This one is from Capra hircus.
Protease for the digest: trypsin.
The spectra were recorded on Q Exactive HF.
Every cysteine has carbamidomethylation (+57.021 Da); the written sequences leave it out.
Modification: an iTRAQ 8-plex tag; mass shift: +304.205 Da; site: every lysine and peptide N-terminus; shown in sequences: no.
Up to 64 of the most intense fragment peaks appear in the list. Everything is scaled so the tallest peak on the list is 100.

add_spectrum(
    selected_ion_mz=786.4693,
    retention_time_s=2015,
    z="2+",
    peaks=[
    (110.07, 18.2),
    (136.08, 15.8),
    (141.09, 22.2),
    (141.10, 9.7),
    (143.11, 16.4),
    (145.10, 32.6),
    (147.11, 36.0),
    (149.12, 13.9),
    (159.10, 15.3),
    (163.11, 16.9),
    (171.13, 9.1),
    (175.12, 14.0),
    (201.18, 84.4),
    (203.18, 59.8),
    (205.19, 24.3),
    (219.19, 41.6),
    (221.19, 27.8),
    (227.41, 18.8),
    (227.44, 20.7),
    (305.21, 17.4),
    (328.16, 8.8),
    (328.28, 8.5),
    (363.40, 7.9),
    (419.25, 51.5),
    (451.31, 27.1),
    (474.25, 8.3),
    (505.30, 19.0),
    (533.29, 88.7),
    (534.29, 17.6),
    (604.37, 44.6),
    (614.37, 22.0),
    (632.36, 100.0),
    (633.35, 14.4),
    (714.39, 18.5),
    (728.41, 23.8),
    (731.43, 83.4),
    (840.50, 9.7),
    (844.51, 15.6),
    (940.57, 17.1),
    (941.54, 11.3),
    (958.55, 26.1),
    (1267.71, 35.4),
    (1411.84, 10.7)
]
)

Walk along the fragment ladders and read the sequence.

The neutral mass of the precursor (m/z 786.4693, 2+) is 1570.924 Da.

Beginning at water plus a proton (19.018), read the y ions from the C-terminus:
y1 451.31: +432.29 = K(+304.21)
y2 614.37: +163.06 = Y
y3 728.41: +114.04 = N
y5 940.57: +212.16 = a mass that would fit L/I + V
Going from the last y ion to the whole peptide (MH+): 631.36 = residues left unassigned

The b series goes from the N-terminus, and its starting value is a proton (1.007):
b1 419.25: +418.24 = N with the terminal +304.21
b2 533.29: +114.04 = N
b3 632.36: +99.07 = V
b4 731.43: +99.07 = V
b5 844.51: +113.08 = L/I
b6 958.55: +114.04 = N
MH+ - H2O - last b ion: 595.37 = a mass that would fit K(+304.21) + Y

We match the spectrum to NNVVINYK, calculated mass 1570.929 Da. The steps do not tell L from I, so the letters chosen there are not shown by the ladders.

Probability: 0.99
Peak labels: y1 = 451.31; y2 = 614.37; y3 = 728.41; y5 = 940.57; b1 = 419.25; b2 = 533.29; b3 = 632.36; b4 = 731.43; b5 = 844.51; b6 = 958.55; b4-17 = 714.39; a2 = 505.30; a3 = 604.37; imm Y = 136.08; cleaved tag = 305.21